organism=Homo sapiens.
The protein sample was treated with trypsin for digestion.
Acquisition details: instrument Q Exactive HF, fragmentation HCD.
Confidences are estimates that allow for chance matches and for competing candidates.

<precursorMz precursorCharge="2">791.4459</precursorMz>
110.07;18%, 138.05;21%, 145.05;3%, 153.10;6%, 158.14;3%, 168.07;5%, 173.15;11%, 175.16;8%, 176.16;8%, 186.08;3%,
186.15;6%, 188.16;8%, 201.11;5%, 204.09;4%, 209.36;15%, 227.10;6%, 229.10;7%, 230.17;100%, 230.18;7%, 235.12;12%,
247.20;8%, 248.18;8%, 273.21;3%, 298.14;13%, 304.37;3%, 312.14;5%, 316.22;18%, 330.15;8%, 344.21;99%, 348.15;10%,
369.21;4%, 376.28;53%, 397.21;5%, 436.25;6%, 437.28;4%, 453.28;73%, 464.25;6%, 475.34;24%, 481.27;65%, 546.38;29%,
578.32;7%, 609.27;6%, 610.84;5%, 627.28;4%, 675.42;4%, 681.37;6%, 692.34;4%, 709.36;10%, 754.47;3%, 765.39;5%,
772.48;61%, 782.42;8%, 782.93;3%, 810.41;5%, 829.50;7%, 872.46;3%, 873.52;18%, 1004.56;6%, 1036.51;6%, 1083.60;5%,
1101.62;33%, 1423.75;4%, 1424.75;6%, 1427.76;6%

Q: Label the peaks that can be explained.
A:
- imm. H, 110.07
- int. PM-CO, 201.11
- int. PE, 227.10
- int. PM, 229.10
- tag ion, 230.17
- int. HP, 235.12
- int. PEA, 298.14
- int. PMT-H2O, 312.14
- a1+, 316.22
- int. PMT, 330.15
- b1+, 344.21
- y1+, 376.28
- int. PEAV, 397.21
- a2+, 453.28
- b2-NH3+, 464.25
- y2+, 475.34
- b2+, 481.27
- y3+, 546.38
- b3+, 578.32
- y9-H2O++, 610.84
- int. PMTPEA, 627.28
- y4+, 675.42
- a4+, 681.37
- b4-NH3+, 692.34
- b4+, 709.36
- y5-H2O+, 754.47
- y5+, 772.48
- a5+, 782.42
- precursor-NH3++, 782.93
- b5+, 810.41
- y6+, 873.52
- y7+, 1004.56
- b7+, 1036.51
- y8-H2O+, 1083.60
- y8+, 1101.62

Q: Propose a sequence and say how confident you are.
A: (tmt)-NHPMTPEAVK(tmt)
P(correct): 99%

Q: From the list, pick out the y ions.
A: y1, y2, y3, y4, y5, y6, y7 and y8.